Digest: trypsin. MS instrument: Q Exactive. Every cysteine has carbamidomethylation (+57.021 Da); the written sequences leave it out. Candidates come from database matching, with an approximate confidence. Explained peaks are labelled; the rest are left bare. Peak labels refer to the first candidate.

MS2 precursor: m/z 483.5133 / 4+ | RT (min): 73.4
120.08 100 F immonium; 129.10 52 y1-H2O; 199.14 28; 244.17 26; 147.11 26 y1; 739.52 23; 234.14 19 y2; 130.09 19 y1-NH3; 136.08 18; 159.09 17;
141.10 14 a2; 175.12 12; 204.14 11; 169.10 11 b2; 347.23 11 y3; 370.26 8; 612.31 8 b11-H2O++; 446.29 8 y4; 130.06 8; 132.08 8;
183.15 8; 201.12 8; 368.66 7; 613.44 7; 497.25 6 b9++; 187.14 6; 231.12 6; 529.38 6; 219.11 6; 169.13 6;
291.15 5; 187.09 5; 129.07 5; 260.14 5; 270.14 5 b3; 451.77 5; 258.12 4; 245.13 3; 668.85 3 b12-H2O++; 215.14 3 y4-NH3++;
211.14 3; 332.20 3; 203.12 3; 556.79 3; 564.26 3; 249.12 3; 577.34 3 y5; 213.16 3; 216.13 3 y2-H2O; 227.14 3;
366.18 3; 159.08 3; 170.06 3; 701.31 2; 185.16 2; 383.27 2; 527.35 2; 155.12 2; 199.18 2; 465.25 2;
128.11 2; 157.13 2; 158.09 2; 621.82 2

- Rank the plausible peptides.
  PATKDEITHFTIMVLSK (firm)

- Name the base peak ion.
  For m/z 120.08, the assignment is F immonium: the immonium ion of phenylalanine.

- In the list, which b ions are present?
  b2, b3 and b9.